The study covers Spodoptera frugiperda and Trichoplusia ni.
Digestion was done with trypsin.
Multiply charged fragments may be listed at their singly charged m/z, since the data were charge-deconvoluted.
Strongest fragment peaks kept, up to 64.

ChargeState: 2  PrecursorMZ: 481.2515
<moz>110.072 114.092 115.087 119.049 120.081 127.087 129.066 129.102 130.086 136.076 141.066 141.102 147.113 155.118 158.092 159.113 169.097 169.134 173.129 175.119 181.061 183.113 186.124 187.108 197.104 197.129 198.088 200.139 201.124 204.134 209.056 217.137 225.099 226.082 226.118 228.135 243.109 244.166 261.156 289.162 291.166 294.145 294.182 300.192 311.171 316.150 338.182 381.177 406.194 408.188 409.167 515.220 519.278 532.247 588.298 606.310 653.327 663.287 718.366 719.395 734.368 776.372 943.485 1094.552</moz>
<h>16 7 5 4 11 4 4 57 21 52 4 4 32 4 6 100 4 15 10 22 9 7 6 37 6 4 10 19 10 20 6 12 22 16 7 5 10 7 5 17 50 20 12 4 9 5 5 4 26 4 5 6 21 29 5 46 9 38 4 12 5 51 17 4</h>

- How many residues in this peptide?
  It has 9 residues.

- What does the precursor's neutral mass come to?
  It comes to 960.488 Da, via (m/z − 1.00728) × 2.

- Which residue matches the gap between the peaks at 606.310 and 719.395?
  Observed difference: 113.085. Matching residue: leucine or isoleucine (L/I). Residue mass: 113.084.

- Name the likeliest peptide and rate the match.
  1. QNISLDSGK: 0.99

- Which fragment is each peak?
  y1-H2O+ = 129.102; y3+ = 291.166; y6+ = 606.310; y2-NH3+ = 187.108; y1+ = 147.113; y4+ = 406.194; b2-H2O+ = 225.099; y1-NH3+ = 130.086; y5+ = 519.278; y2+ = 204.134; b2-NH3+ = 226.082; y7+ = 719.395; b2+ = 243.109; b6-H2O+ = 653.327; y2-H2O+ = 186.124; y6-H2O+ = 588.298; b3-H2O+ = 338.182; internal SLD = 316.150